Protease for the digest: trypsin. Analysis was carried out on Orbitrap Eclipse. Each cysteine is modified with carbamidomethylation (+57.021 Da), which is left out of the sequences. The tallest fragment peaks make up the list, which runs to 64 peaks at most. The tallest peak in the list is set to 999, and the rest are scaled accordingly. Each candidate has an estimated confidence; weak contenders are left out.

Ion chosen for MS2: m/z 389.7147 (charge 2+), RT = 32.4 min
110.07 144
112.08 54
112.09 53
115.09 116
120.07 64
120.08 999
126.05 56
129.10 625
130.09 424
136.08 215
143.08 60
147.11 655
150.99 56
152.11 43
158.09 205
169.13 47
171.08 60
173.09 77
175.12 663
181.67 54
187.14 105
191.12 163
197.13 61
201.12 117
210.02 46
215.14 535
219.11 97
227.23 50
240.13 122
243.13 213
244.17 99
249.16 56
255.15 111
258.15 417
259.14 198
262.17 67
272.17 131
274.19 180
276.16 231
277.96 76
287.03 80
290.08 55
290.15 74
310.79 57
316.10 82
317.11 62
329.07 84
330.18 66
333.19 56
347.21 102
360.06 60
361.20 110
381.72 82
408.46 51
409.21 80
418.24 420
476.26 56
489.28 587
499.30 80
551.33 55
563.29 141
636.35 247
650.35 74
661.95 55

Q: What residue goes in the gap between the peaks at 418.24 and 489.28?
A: Gap 71.04: alanine (A), residue mass 71.04.

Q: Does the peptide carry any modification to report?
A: None to report.

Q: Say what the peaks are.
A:
y1: 175.12
y3: 347.21
y4: 418.24
y5: 489.28
y6: 636.35
b2: 143.08
b3: 290.15
y1-NH3: 158.09
y2-NH3: 259.14
y3-NH3: 330.18
a2: 115.09
Imm-R-NH3: 112.09
Imm-F: 120.08

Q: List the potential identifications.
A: AAFAAATR
Match confidence: 99%